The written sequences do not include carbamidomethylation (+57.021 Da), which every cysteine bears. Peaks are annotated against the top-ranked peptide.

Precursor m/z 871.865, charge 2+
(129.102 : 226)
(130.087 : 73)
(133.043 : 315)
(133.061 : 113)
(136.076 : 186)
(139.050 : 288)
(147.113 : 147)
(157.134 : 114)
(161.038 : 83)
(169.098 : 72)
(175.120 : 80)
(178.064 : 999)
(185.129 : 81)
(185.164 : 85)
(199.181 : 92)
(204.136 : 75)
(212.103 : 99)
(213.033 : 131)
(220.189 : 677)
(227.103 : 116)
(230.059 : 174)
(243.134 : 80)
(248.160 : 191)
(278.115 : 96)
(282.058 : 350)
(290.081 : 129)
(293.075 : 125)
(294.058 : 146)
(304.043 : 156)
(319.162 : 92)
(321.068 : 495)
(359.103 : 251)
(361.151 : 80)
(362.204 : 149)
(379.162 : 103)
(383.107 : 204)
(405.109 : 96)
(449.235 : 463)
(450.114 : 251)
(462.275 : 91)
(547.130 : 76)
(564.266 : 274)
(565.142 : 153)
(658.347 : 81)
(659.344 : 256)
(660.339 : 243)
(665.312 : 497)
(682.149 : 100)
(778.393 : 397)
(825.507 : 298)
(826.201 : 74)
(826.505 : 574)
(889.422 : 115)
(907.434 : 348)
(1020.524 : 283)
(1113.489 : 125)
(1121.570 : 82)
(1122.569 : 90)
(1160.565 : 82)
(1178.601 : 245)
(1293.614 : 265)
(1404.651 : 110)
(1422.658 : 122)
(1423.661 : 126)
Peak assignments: 129.10 is y(1)-H2O | 130.09 is y(1)-NH3 | 133.04 is a(1) | 147.11 is y(1) | 243.13 is int(LE) | 248.16 is y(2) | 290.08 is int(CE) | 293.08 is a(2) | 321.07 is b(2) | 362.20 is y(3) | 405.11 is int(CED) | 449.24 is y(4) | 450.11 is b(3) | 547.13 is b(4)-H2O | 564.27 is y(5) | 565.14 is b(4) | 665.31 is y(6) | 778.39 is y(7) | 889.42 is y(8)-H2O | 907.43 is y(8) | 1020.52 is y(9) | 1121.57 is y(10) | 1122.57 is y(10) iso1 | 1160.57 is y(11)-H2O | 1178.60 is y(11) | 1293.61 is y(12) | 1404.65 is y(13)-H2O | 1422.66 is y(13) | 1423.66 is y(13) iso1
Possible sequences:
* CCEDGTLELTDSNTK	0.99
Mods: only the fixed ones; Molecular formula: C67H111N19O31S2; Bond coverage: 13 of 14; Measured neutral mass: 1741.715 Da; Residues the ladder does not order: none

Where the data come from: Proteins were cut into peptides with trypsin. The peptide ions were fragmented by HCD; the mass spectrometer was Q Exactive HF.